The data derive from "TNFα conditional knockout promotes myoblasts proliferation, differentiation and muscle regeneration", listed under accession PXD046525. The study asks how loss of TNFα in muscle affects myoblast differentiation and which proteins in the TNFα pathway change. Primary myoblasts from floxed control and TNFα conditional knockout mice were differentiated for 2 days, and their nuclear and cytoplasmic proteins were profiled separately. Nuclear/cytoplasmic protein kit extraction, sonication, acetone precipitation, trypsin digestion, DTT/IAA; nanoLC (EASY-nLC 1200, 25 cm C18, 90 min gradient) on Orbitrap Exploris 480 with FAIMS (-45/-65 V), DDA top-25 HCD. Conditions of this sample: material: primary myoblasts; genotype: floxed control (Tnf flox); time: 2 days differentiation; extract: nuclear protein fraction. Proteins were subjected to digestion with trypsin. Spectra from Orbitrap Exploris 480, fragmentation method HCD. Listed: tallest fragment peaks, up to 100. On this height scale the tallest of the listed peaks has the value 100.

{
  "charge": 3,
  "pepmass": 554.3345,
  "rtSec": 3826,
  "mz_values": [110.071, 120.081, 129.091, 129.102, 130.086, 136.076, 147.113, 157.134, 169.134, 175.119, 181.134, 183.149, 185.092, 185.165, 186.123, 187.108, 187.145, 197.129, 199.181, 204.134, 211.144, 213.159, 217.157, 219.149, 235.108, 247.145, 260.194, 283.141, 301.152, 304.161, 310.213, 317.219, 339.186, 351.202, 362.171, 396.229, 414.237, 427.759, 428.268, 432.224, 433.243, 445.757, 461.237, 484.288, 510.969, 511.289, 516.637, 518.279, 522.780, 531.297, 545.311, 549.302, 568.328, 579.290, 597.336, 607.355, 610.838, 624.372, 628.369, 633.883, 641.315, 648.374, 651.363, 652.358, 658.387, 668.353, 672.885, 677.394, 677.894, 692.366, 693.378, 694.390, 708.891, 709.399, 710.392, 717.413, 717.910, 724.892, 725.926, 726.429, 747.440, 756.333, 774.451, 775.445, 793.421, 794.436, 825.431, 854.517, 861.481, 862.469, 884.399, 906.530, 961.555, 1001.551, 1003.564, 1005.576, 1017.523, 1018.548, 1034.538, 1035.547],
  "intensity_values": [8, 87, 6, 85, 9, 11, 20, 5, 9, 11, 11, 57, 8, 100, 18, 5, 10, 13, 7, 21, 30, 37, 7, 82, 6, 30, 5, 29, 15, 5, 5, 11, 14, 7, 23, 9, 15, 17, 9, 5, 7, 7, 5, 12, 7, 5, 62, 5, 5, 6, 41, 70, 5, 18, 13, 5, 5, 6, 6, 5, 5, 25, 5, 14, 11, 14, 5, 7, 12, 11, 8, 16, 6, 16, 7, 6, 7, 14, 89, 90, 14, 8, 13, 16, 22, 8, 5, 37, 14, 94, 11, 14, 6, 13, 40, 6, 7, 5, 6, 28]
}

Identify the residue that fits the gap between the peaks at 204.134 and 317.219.
The gap equals 113.085 and corresponds to leucine or isoleucine (L/I), which has a residue mass of 113.084.

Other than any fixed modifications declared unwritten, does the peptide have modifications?
The answer is no.

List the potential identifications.
LPPSLGNKPVLPMIGK
Confidence: 99%
Other contenders: n/a

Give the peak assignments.
m/z 147.113: y1
m/z 204.134: y2
m/z 317.219: y3
m/z 545.311: y5
m/z 854.517: y8
m/z 427.759: y8(2+)
m/z 633.883: y12(2+)
m/z 677.394: y13(2+)
m/z 725.926: y14(2+)
m/z 484.288: y14(3+)
m/z 774.451: y15(2+)
m/z 516.637: y15(3+)
m/z 211.144: b2
m/z 672.885: b13(2+)
m/z 129.102: y1-H2O
m/z 130.086: y1-NH3
m/z 186.123: y2-H2O
m/z 187.108: y2-NH3
m/z 717.413: y14-NH3(2+)
m/z 183.149: a2
m/z 310.213: int. PVL
m/z 597.336: int. PSLGNK
m/z 677.894: y13(2+)+i
m/z 717.910: y14-NH3(2+)+i
m/z 726.429: y14(2+)+i